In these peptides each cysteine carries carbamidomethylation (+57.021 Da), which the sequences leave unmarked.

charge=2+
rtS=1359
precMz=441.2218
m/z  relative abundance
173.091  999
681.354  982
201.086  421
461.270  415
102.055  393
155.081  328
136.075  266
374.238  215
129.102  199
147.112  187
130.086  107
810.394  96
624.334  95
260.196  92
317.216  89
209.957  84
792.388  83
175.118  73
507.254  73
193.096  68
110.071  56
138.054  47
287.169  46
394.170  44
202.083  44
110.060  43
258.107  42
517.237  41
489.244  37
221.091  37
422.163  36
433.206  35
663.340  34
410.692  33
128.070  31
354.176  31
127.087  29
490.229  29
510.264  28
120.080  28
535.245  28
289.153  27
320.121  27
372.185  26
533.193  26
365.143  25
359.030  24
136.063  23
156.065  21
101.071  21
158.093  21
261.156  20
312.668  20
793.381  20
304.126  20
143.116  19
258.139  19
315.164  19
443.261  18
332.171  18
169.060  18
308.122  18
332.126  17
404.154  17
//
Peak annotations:
- y_1, 147.112
- y_2, 260.196
- y_3, 317.216
- y_4, 374.238
- y_5, 461.270
- y_6, 624.334
- y_6^2, 312.668
- y_7, 681.354
- y_8, 810.394
- b_2, 201.086
- b_3, 258.107
- y_1-18, 129.102
- y_1-17, 130.086
- y_5-18, 443.261
- y_7-18, 663.340
- y_8-18, 792.388
- a_2, 173.091
- int. GY-28, 193.096
- int. SGG, 202.083
- int. GY, 221.091
- int. GYS, 308.122
- int. SGGL, 315.164
- int. GYSG, 365.143
- imm E, 102.055
- imm Y, 136.075
Likeliest peptide: AEGYSGGLK
P(correct): 99%
Error: +0.0 ppm
Order taken from the database: none

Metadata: Proteolysis was carried out with trypsin. Which instrument? Q Exactive HF-X.